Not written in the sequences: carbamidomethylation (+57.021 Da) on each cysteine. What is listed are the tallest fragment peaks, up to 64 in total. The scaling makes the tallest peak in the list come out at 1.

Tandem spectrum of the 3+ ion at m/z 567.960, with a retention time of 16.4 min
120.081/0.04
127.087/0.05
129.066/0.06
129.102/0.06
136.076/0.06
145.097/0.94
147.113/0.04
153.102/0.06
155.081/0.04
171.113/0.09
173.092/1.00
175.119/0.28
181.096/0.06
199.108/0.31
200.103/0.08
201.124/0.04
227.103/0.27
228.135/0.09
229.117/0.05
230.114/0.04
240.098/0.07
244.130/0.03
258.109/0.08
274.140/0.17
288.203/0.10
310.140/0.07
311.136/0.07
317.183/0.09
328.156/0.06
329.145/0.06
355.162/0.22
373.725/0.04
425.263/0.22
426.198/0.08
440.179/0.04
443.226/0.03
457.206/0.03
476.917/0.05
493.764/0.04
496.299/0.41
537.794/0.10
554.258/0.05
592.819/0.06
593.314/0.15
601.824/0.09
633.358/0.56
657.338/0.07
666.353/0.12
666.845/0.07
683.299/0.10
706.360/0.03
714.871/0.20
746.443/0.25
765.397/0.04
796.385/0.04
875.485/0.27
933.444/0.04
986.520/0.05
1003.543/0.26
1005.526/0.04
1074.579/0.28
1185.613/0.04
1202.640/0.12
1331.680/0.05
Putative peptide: TATPEQAQEIHAHIR [0.99]
Calculated monoisotopic mass: 1700.8594 Da
Matched intensity: 87%
Bond coverage: 13 of 14
Precursor neutral mass: 1700.858 Da
Order taken from the database: T1-A2
Peaks accounted for:
120.081/0.04 = n/a
127.087/0.05 = n/a
129.066/0.06 = n/a
129.102/0.06 = n/a
136.076/0.06 = n/a
145.097/0.94 = a2
147.113/0.04 = n/a
153.102/0.06 = n/a
155.081/0.04 = b2-H2O
171.113/0.09 = internal TP-CO
173.092/1.00 = b2
175.119/0.28 = y1
181.096/0.06 = internal TP-H2O
199.108/0.31 = internal TP
200.103/0.08 = internal QA
201.124/0.04 = n/a
227.103/0.27 = internal PE
228.135/0.09 = n/a
229.117/0.05 = n/a
230.114/0.04 = internal EQ-CO
240.098/0.07 = internal EQ-H2O
244.130/0.03 = n/a
258.109/0.08 = internal EQ
274.140/0.17 = b3
288.203/0.10 = y2
310.140/0.07 = n/a
311.136/0.07 = internal EQA-H2O
317.183/0.09 = y5++
328.156/0.06 = n/a
329.145/0.06 = internal EQA
355.162/0.22 = internal PEQ
373.725/0.04 = y6++
425.263/0.22 = y3
426.198/0.08 = internal PEQA
440.179/0.04 = n/a
443.226/0.03 = n/a
457.206/0.03 = internal EQAQ
476.917/0.05 = y12+++
493.764/0.04 = y8-NH3++
496.299/0.41 = y4
537.794/0.10 = y9++
554.258/0.05 = internal PEQAQ
592.819/0.06 = y10-H2O++
593.314/0.15 = y10-NH3++
601.824/0.09 = y10++
633.358/0.56 = y5
657.338/0.07 = y11-H2O++
666.353/0.12 = n/a
666.845/0.07 = n/a
683.299/0.10 = internal PEQAQE
706.360/0.03 = y12-NH3++
714.871/0.20 = y12++
746.443/0.25 = y6
765.397/0.04 = y13++
796.385/0.04 = n/a
875.485/0.27 = y7
933.444/0.04 = n/a
986.520/0.05 = y8-NH3
1003.543/0.26 = y8
1005.526/0.04 = n/a
1074.579/0.28 = y9
1185.613/0.04 = y10-NH3
1202.640/0.12 = y10
1331.680/0.05 = y11

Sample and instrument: Proteolysis was carried out with trypsin. Which instrument and fragmentation? Q Exactive HF and HCD.